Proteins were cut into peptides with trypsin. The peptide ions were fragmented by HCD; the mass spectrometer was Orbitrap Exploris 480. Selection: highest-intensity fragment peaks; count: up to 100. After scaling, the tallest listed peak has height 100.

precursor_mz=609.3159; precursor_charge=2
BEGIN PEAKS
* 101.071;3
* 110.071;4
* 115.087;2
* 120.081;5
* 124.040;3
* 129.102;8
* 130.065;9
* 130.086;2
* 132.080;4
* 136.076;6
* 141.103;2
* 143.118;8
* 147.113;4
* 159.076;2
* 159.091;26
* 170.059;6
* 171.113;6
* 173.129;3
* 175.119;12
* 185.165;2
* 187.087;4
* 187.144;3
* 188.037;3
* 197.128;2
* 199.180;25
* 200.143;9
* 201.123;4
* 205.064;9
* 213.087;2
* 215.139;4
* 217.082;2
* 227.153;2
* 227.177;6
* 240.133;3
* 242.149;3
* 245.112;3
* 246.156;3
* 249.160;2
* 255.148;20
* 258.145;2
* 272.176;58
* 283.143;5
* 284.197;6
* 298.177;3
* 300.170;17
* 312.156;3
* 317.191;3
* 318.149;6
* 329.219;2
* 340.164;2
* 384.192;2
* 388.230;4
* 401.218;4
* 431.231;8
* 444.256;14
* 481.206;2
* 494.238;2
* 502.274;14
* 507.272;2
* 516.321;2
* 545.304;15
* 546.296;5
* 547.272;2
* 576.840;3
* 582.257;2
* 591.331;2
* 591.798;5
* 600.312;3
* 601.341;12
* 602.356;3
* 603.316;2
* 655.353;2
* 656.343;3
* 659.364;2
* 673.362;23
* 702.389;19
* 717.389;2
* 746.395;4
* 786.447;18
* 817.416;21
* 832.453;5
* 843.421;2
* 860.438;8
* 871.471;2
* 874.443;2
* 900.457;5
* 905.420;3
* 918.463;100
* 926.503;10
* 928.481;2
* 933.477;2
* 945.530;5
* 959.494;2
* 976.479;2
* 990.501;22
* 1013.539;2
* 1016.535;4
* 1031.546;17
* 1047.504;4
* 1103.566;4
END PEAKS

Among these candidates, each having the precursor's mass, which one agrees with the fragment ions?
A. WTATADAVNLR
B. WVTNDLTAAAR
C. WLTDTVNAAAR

Choice C (WLTDTVNAAAR).

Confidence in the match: almost certain
Interpreted peaks: imm W (159.091); int. TV-CO (173.129); y1 (175.119); int. LT-CO (187.144); int. LT-H2O (197.128); int. TV (201.123); int. LT (215.139); int. TD (217.082); y2 (246.156); a2 (272.176); b2 (300.170); y3 (317.191); y4 (388.230); b3 (401.218); y5 (502.274); y10-H2O++ (507.272); precursor-H2O++ (600.312); y6 (601.341); y7 (702.389); y8 (817.416); y9-H2O (900.457); y9 (918.463); y10-H2O (1013.539); y10 (1031.546)
Likely co-fragmented peptide: LLGM[Oxidation]IQTPATR (2+), giving b2 (227.177); b3 (284.197); b4 (431.231); y4 (444.256); y5 (545.304); y6 (673.362); y7 (786.447); y8 (933.477); y9 (990.501)